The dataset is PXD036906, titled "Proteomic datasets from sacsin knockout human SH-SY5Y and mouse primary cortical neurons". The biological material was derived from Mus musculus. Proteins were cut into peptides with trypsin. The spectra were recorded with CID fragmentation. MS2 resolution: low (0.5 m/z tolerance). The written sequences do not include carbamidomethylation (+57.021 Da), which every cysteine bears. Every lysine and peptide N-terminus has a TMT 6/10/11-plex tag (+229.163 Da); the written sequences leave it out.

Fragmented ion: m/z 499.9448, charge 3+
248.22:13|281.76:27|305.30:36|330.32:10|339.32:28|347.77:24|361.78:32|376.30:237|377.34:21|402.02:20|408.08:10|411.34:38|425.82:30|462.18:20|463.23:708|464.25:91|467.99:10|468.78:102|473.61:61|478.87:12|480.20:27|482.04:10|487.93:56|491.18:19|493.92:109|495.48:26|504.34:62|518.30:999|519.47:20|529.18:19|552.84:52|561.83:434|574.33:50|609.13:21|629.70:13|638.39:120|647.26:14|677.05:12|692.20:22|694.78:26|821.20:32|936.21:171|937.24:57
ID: LGEYEDVSK
Conf.: secure
Theoretical neutral mass: 1496.8128 Da
Intensity explained: 80%
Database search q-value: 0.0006
Source protein: Tubulin-folding cofactor B (Tbcb, Q9D1E6)
Location: 95-103
Taxon: Mus musculus
Observed mass: 1496.813 Da
Order taken from the database: L1-Y4
Fragment annotation: y_3++ at 281.76, y_4++ at 339.32, y_1 at 376.30, y_1 M+1 at 377.34, b_5++ at 411.34, y_2 at 463.23, y_2 M+1 at 464.25, b_6++ at 468.78, precursor-H2O+++ at 493.92, b_7++ at 518.30, b_8-H2O++ at 552.84, b_8++ at 561.83, b_4 at 692.20, b_5 at 821.20, b_6 at 936.21, b_6 M+1 at 937.24